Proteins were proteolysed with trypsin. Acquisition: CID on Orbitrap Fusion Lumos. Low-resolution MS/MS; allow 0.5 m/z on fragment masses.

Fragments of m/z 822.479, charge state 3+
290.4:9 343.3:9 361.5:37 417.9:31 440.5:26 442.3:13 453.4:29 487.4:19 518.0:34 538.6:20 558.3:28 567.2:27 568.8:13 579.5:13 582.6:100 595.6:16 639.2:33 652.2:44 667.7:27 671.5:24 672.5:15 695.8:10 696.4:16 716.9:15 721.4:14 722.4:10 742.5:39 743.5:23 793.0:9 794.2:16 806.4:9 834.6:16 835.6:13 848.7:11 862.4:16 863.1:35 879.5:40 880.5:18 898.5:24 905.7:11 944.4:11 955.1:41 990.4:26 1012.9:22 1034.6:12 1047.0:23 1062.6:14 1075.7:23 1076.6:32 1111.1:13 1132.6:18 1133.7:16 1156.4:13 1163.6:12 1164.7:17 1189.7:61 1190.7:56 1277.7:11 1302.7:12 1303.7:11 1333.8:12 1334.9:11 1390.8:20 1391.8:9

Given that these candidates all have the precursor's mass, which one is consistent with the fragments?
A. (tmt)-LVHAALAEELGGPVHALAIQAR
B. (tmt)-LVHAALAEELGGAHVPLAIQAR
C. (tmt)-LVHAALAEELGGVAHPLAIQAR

A.

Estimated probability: 99%
Fragment matches: 487.4 y4 | 558.3 y5 +A | 671.5 y6 +L | 742.5 y7 +A | 879.5 y8 +H | 440.5 y8 2+ | 1075.7 y10 +PV | 1132.6 y11 +G | 567.2 y11 2+ | 1189.7 y12 +G | 595.6 y12 2+ | 1302.7 y13 +L | 652.2 y13 2+ | 343.3 b1 +(tmt)-L | 442.3 b2 +V | 579.5 b3 +H | 290.4 b3 2+ | 721.4 b5 +AA | 361.5 b5 2+ | 834.6 b6 +L | 417.9 b6 2+ | 905.7 b7 +A | 453.4 b7 2+ | 1034.6 b8 +E | 518.0 b8 2+ | 1163.6 b9 +E | 639.2 b10 2+ +L | 1333.8 b11 +G | 667.7 b11 2+ | 1390.8 b12 +G | 696.4 b12 2+ | 794.2 b14 2+ +PV | 898.5 b16 2+ +HA | 990.4 b18 2+ +LA | 582.6 b9 2+ or y17 3+ | 862.4 b15 2+ or y8-NH3 | 743.5 y7 iso1 | 880.5 y8 iso1 | 1190.7 y12 iso1 | 1303.7 y13 iso1 | 1334.9 b11 iso1 | 1391.8 b12 iso1